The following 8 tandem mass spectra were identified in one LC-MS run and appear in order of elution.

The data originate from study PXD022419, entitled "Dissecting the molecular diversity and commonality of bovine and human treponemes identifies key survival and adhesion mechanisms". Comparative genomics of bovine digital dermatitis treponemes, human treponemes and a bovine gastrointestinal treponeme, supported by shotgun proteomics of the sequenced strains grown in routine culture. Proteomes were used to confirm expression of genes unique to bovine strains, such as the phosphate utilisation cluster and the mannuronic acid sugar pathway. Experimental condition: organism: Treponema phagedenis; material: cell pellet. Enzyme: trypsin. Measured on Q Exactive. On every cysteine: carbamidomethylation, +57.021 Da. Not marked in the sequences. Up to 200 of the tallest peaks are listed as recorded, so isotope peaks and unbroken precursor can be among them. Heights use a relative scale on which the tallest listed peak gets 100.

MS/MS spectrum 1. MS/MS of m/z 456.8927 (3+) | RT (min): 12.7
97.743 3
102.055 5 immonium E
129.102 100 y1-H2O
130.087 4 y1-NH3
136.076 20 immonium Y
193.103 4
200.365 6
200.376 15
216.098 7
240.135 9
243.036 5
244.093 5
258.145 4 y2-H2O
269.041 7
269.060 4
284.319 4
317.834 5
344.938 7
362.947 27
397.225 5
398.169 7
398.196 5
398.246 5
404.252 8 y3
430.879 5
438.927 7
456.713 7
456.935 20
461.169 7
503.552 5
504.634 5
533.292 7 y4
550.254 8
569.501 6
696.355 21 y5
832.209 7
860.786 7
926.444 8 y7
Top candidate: AKNETEYEKEK
ID confidence: 90%
Other candidates: none found
Calculated monoisotopic mass: 1367.6569 Da
Matched intensity: 45%

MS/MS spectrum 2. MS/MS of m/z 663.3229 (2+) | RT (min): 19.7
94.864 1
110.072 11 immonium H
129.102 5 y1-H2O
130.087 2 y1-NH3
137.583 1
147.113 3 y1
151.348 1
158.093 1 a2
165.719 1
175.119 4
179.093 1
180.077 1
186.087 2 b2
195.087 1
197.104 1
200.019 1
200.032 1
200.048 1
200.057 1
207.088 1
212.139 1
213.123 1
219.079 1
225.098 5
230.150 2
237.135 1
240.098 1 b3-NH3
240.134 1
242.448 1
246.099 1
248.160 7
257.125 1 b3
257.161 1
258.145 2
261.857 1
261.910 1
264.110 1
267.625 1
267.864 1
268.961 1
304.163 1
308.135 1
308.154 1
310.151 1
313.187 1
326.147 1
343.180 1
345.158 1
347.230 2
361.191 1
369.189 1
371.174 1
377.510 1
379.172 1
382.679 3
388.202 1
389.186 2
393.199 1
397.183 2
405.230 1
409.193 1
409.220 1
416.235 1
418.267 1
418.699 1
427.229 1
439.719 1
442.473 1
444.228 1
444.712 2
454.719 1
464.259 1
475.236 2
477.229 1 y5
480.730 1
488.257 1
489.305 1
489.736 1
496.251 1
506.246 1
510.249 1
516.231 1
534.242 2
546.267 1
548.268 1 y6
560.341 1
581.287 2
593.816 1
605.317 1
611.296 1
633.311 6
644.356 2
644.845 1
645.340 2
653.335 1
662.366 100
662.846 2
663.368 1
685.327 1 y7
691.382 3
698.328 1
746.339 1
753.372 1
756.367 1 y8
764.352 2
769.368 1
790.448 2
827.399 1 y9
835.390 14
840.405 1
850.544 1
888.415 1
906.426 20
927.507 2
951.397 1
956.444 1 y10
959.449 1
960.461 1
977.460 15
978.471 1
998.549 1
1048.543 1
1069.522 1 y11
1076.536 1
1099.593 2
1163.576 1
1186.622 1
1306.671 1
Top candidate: NAAIEAAHAGDTGK
ID confidence: 90%
Other candidates: none found
Calculated monoisotopic mass: 1324.6371 Da
Matched intensity: 10%
Apparently also in the isolation window: HSTAHVMAAAVTK (2+), giving b2 225.098, y2 248.160, b3 326.147, y3 347.230, b4 397.183, y4 418.267, y5 489.305, b5 534.242, y6 560.341, b6 633.311, y7 691.382, b7 764.352, y8 790.448, b8 835.390, b9 906.426, y9 927.507, b10 977.460, y10 998.549, b11 1076.536, y11 1099.593, y12 1186.622

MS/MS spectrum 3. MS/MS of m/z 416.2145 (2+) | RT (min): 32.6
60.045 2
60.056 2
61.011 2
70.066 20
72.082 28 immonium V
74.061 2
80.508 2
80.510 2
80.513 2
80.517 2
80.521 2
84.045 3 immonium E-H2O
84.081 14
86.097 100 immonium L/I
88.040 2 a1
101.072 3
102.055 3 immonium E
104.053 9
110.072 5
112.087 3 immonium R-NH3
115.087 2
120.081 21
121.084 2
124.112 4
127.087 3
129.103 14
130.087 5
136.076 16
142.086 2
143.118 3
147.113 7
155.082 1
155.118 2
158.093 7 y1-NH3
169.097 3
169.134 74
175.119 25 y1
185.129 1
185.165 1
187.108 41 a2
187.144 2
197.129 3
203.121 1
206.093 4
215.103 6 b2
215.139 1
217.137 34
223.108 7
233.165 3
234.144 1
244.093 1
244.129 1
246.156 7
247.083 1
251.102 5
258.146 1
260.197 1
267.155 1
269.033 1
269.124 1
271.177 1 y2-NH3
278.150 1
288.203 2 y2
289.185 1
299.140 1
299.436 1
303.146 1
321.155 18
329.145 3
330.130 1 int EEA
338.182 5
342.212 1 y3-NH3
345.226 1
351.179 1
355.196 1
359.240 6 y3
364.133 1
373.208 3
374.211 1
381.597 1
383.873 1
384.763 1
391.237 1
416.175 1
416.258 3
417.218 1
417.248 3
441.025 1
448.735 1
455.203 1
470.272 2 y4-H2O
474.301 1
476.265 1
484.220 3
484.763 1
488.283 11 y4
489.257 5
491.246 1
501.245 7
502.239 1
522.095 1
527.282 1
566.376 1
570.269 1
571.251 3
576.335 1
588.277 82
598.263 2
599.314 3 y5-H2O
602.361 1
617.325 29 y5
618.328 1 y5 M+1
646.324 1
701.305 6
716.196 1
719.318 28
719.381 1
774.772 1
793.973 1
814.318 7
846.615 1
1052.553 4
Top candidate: DVEEALR
ID confidence: 99%
Other candidates: none found
Calculated monoisotopic mass: 830.4134 Da
Matched intensity: 35%

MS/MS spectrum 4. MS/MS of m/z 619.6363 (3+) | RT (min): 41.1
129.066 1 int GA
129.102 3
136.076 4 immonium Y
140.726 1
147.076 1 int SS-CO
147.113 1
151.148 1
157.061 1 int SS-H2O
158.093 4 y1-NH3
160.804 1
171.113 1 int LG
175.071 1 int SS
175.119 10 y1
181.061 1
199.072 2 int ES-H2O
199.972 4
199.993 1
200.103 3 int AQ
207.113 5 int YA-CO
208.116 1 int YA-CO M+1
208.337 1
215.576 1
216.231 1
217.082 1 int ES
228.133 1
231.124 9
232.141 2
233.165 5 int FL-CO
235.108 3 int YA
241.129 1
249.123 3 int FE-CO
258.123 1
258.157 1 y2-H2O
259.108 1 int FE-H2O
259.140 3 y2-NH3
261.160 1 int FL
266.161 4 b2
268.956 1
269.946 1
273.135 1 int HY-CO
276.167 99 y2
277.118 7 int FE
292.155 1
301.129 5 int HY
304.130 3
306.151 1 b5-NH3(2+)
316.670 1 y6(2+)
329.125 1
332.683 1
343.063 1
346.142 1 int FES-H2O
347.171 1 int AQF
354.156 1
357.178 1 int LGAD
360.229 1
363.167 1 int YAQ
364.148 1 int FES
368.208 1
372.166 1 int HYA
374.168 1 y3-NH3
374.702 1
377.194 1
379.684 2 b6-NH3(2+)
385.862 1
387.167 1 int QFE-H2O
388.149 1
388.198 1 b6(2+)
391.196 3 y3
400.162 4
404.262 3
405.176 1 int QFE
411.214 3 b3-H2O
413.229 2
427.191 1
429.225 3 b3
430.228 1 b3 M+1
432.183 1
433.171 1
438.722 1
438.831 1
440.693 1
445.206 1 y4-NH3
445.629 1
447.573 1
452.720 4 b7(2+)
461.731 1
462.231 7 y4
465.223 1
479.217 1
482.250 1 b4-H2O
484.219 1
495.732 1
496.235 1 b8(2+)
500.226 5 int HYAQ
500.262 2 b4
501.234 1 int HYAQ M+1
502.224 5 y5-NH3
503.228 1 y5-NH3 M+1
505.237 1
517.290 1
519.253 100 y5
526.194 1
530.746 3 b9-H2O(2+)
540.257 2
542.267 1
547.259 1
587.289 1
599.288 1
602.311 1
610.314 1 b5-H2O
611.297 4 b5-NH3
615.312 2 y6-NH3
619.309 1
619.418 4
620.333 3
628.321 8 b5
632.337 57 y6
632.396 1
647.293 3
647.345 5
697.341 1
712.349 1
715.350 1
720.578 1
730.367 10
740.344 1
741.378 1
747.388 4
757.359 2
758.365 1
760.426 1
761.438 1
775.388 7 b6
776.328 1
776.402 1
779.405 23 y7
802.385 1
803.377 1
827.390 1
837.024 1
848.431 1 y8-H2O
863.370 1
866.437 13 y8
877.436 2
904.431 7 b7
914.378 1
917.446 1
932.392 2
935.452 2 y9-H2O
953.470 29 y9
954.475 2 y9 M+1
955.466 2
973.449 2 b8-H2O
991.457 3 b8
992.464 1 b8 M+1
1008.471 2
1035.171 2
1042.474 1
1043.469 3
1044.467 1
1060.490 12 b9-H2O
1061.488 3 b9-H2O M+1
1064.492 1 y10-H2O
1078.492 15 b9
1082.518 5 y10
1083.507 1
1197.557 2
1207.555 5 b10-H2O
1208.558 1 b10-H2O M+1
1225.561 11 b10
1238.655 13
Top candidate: KHYAQFESSFLGADTR
ID confidence: 99%
Other candidates: none found
Calculated monoisotopic mass: 1855.8853 Da
Matched intensity: 78%

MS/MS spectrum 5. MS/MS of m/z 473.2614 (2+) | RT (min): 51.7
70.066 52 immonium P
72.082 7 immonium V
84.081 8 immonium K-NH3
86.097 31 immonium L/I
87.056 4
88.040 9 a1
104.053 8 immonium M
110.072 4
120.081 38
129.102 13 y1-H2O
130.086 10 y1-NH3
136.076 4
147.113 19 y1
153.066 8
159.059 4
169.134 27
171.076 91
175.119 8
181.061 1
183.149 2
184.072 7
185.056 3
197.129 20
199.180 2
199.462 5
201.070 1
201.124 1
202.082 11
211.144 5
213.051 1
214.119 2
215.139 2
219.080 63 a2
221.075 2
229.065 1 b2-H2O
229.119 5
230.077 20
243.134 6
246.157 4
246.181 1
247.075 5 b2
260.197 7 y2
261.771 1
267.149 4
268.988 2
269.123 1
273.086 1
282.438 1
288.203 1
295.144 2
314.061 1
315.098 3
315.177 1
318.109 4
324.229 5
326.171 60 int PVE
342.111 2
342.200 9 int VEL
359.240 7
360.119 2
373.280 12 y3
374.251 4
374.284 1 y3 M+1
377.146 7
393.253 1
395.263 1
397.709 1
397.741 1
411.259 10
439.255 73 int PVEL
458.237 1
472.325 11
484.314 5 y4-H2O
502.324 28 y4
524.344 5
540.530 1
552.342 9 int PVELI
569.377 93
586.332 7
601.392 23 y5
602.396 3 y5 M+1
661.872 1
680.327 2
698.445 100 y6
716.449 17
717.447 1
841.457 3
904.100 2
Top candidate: DMPVELIK picked at isotope +1
ID confidence: 85%
Other candidates: none found
Calculated monoisotopic mass: 943.5049 Da
Matched intensity: 53%
Apparently also in the isolation window: NDFPLLAR (2+), giving y1 175.119, b2 230.077, y2 246.157, y3 359.240, b3 377.146, y4 472.325, y5 569.377, y6 716.449

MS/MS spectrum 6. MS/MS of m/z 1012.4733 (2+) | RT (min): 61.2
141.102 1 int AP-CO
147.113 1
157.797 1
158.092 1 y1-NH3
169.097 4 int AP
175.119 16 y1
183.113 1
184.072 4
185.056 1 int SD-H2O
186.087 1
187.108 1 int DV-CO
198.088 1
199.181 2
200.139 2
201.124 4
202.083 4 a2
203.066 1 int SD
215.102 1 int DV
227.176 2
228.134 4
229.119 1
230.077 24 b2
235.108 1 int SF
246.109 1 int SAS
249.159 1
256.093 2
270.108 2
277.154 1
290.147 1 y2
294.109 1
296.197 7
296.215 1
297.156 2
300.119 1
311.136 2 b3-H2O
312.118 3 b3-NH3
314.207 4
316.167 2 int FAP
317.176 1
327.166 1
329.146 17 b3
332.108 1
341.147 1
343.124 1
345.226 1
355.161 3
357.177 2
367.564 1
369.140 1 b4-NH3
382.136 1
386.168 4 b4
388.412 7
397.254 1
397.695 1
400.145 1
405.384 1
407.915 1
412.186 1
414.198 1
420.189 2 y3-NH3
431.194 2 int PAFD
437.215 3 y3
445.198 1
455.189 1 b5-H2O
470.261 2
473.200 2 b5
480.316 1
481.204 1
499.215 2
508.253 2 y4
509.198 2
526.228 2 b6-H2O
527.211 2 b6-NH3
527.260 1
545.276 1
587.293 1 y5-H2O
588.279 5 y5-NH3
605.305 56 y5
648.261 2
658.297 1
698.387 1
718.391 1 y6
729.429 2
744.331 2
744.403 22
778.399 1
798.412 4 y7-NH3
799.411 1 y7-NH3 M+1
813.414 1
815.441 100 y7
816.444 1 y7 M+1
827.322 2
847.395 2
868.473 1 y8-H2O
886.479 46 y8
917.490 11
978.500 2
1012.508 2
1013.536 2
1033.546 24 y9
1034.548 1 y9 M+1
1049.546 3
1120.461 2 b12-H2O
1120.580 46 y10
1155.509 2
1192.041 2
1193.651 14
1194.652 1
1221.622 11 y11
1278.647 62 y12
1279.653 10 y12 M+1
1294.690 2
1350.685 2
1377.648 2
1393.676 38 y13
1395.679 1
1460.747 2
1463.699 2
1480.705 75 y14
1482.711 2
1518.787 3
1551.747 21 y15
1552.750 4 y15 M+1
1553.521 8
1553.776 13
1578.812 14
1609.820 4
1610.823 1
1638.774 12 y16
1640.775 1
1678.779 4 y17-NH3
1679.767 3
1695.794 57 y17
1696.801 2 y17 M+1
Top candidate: NDVGSASDGTSFAPLPAFDR
ID confidence: 99%
Other candidates: none found
Calculated monoisotopic mass: 2022.9283 Da
Matched intensity: 76%

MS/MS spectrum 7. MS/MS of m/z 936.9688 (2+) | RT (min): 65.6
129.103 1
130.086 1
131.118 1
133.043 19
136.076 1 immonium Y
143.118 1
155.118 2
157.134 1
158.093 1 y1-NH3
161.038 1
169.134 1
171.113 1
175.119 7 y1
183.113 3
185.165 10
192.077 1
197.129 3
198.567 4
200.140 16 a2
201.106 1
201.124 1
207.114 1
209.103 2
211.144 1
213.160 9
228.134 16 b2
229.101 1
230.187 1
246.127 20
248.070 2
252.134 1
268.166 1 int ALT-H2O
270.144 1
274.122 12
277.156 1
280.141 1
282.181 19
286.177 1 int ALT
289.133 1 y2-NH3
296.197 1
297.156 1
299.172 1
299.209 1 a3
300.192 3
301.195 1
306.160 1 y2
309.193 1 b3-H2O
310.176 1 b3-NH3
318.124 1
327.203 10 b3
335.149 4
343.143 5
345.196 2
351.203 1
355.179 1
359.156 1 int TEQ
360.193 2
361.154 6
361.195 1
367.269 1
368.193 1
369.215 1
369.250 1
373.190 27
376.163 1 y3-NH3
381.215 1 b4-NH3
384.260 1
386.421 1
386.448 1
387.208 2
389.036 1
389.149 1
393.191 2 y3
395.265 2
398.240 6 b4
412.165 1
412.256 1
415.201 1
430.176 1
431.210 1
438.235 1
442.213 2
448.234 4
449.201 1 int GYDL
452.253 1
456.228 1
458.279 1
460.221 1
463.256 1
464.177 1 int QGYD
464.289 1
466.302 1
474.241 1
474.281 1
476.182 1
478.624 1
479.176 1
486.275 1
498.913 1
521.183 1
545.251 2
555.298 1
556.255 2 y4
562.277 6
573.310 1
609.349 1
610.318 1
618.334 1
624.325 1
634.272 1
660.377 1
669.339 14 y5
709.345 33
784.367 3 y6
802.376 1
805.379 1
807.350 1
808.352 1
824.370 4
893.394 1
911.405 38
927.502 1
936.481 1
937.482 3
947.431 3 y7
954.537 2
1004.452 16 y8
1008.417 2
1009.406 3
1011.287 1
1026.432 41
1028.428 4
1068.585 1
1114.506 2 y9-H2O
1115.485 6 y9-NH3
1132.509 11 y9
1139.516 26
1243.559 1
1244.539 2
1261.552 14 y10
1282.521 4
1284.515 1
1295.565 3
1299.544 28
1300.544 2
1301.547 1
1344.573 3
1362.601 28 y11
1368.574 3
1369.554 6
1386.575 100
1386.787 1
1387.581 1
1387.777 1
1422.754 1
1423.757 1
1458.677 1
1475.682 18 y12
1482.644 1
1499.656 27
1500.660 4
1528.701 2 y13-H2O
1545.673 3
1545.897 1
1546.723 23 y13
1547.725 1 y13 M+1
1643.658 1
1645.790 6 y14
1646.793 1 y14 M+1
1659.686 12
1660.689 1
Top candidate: NIVALTEQGYDLYSMR
ID confidence: 90%
Other candidates: none found
Calculated monoisotopic mass: 1871.9087 Da
Matched intensity: 27%
Apparently also in the isolation window: VLCISCIDSDFNLCR (2+), giving b2 213.160, y2 335.149, b3 373.190, y3 448.234, b4 486.275, y4 562.277, b5 573.310, y5 709.345, y6 824.370, y7 911.405, y8 1026.432, y9 1139.516, y10 1299.544, y11 1386.575, y12 1499.656, y13 1659.686

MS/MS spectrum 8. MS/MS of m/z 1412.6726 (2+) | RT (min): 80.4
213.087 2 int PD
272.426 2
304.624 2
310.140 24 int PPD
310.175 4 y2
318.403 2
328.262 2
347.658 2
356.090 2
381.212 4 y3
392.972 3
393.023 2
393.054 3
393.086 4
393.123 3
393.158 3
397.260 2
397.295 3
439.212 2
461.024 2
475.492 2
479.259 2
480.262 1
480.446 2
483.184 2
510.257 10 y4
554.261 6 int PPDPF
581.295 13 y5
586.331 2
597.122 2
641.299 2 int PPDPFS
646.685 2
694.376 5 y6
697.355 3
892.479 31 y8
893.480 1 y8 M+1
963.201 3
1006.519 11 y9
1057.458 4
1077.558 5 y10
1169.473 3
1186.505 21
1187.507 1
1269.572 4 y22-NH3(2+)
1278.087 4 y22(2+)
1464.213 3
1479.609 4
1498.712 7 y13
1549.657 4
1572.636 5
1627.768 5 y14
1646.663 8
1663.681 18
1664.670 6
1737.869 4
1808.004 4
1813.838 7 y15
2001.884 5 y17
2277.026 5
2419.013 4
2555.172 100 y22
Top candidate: GLVPPDPFSTWEEYEANPTLAEAYK
ID confidence: 99%
Other candidates: none found
Calculated monoisotopic mass: 2823.3279 Da
Matched intensity: 62%